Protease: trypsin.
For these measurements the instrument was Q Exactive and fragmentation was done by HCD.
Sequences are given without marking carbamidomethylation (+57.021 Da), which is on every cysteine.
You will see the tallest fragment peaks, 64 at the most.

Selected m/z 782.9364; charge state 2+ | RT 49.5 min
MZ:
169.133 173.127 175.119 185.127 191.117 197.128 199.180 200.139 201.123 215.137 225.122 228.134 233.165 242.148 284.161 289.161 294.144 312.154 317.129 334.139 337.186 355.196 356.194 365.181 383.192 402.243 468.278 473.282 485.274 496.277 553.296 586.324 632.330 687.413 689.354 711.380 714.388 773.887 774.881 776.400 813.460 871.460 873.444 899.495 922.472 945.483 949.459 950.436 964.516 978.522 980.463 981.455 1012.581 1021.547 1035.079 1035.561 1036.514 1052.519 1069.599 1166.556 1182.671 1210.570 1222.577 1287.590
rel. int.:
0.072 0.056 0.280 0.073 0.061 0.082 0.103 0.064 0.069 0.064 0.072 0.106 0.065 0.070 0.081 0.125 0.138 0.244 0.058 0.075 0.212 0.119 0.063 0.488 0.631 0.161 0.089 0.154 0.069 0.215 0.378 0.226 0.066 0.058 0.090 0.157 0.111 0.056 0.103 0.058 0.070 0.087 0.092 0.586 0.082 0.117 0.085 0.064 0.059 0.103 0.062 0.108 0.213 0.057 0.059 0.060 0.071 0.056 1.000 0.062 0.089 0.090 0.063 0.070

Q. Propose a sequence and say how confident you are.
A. (pyro)-QLSALGLDPTLAINR
Probability: 0.99

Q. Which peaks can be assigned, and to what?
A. 1069.60 = y10 | 383.19 = b4 | 899.50 = y8 | 365.18 = b4-H2O | 553.30 = b6 | 175.12 = y1 | 312.15 = b3 | 496.28 = b5 | 1012.58 = y9 | 402.24 = y3 | 473.28 = y4 | 294.14 = b3-H2O | 289.16 = y2 | 355.20 = a4 | 228.13 = IN internal | 1182.67 = y11 | 468.28 = a5 | 197.13 = a2 | 284.16 = a3 | 185.13 = AL internal | 225.12 = b2 | 242.15 = ALG internal | 201.12 = LS internal | 215.14 = TL internal | 200.14 = IN-CO internal | 687.41 = y6 | 173.13 = LS-CO internal

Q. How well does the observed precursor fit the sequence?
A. Referenced to the computed m/z of 782.9383, the error is -2.4 ppm.